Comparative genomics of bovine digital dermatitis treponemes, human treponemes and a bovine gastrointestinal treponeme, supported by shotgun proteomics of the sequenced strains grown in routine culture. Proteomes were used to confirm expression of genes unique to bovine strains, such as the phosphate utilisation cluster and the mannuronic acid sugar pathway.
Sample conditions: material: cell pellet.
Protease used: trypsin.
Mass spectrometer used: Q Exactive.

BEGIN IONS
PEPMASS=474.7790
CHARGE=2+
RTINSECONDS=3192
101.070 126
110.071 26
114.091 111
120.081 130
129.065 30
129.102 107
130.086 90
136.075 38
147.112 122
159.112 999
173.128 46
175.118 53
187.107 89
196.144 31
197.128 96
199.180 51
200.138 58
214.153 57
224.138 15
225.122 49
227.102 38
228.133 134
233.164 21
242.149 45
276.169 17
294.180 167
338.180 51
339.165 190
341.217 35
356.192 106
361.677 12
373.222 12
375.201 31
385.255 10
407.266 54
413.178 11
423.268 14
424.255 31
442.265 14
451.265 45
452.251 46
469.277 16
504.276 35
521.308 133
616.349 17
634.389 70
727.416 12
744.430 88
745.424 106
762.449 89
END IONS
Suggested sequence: SVQINLFK [near certain]
Precursor error: -0.6 ppm
Backbone bonds with an ion: 6 of 7
Precursor neutral mass: 947.543 Da
Fragment ions: 101.070 -> imm. Q | 120.081 -> imm. F | 129.102 -> y1-H2O | 130.086 -> y1-NH3 | 147.112 -> y1 | 159.112 -> a2 | 187.107 -> b2 | 200.138 -> internal VQ-CO | 214.153 -> internal QI-CO | 228.133 -> internal VQ | 242.149 -> internal QI | 276.169 -> y2-H2O | 294.180 -> y2 | 341.217 -> internal VQI | 356.192 -> internal QIN | 375.201 -> internal NLF | 407.266 -> y3 | 469.277 -> internal QINL | 504.276 -> y4-NH3 | 521.308 -> y4 | 634.389 -> y5 | 745.424 -> y6-NH3 | 762.449 -> y6